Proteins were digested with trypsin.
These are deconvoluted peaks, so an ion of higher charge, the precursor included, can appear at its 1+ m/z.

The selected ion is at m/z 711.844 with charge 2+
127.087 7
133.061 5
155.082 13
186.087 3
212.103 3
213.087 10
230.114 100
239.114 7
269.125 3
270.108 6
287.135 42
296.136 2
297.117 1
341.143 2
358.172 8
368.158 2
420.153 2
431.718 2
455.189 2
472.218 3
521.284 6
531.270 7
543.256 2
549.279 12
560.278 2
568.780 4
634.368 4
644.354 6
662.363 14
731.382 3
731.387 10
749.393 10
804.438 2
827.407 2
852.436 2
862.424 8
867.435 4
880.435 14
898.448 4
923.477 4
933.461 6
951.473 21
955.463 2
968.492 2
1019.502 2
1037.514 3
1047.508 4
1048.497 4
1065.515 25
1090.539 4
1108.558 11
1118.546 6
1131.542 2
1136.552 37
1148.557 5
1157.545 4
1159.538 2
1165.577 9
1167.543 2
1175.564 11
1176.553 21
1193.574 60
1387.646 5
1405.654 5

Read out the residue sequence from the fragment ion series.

Converting the precursor at m/z 711.844 (2+) to neutral mass gives 1421.673 Da.

y ions: C-terminus first, starting mass water plus a proton (19.018):
y1 133.061: +114.043 = N
y2 230.114: +97.053 = P
y3 287.135: +57.021 = G
y4 358.172: +71.037 = A
y5 472.218: +114.046 = N
y6 543.256: +71.038 = A
Taking the last y ion from MH+ leaves 879.42 = residues left unassigned

b ions read from the N-terminal end; the starting point is a proton (1.007):
b2 239.114: +238.107 = a gap (could be H + T, in either order)
b3 296.136: +57.022 = G
b? 549.279: +253.143 = a gap (could be P + R, in either order)
b? 662.363: +113.084 = L/I
b? 749.393: +87.030 = S
b? 880.435: +131.042 = M
b? 951.473: +71.038 = A
b? 1065.515: +114.042 = N
b? 1136.552: +71.037 = A
b? 1193.574: +57.022 = G
Subtract the last b ion from the whole peptide (MH+, less water): 211.10 = a gap (could be N + P, in either order)

These steps get as far as <238.107>G<253.143>LSMANAGPN, leaving the gaps open. I and L are not distinguished.

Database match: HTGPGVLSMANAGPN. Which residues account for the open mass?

238.107 Da is HT, whose residues add up to 238.107.
253.143 Da is PGV, whose residues add up to 253.143.
The whole peptide comes to 1421.672 Da, against 1421.673 measured.

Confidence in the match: very high
Fragment annotation:
mz,ion
133.06,y1
230.11,y2
287.14,y3
358.17,y4
472.22,y5
543.26,y6
239.11,b2
296.14,b3
549.28,b6
662.36,b7
749.39,b8
880.44,b9
951.47,b10
1065.52,b11
1136.55,b12
568.78,b12 2+
1193.57,b13
212.10,y2-H2O
213.09,y2-NH3
269.13,y3-H2O
270.11,y3-NH3
341.14,y4-NH3
455.19,y5-NH3
955.46,y10-H2O
1167.54,y13-NH3
531.27,b6-H2O
644.35,b7-H2O
731.38,b8-H2O
862.42,b9-H2O
431.72,b9-H2O 2+
933.46,b10-H2O
1047.51,b11-H2O
1048.50,b11-NH3
1118.55,b12-H2O
1175.56,b13-H2O
1176.55,b13-NH3
521.28,a6
634.37,a7
852.44,a9
923.48,a10
1108.56,a12
1165.58,a13
127.09,int(GP-CO)
155.08,int(GP)
186.09,int(AN)